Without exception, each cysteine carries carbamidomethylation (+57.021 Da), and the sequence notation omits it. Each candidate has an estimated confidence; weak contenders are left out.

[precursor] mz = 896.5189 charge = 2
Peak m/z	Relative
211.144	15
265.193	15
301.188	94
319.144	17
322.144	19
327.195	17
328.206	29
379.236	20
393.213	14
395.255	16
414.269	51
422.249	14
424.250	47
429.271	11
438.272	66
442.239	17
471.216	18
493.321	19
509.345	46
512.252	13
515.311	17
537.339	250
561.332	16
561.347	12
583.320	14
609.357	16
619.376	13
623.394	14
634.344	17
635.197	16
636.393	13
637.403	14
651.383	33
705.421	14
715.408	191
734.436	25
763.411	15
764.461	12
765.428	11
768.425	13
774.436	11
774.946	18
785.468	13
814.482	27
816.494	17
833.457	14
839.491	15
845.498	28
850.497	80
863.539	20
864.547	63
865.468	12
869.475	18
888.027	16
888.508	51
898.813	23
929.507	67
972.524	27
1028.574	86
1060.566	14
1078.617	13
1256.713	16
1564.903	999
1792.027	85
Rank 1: NIPLVNLVDVPGFLPGK
Reliability: 99%
Alternatives: n/a
Modified residues: none
Elemental formula: C85H138N20O22
Theoretical neutral mass: 1791.0295 Da
Error: -3.5 ppm
Explained intensity: 70%
Bond coverage: 13 of 16
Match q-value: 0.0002
Interpreted peaks:
301.188: y3
414.269: y4
561.332: y5
715.408: y7
814.482: y8
929.507: y9
1028.574: y10
734.436: y14^2
1564.903: y15
839.491: y16^2
438.272: b4
537.339: b5
651.383: b6
764.461: b7
863.539: b8
774.436: y15-17^2
634.344: b6-17
509.345: a5
1792.027: precursor
211.144: internal IP

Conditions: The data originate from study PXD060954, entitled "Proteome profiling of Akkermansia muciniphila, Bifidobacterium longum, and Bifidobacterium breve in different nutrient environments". The sample was sourced from Akkermansia muciniphila ATCC BAA-835. Recorded for this sample: strain: ATCC BAA-835; treatment: monoculture; medium: BHI base medium; material: cell pellet; time: 24 h. Protease: trypsin. Data acquired on timsTOF Pro.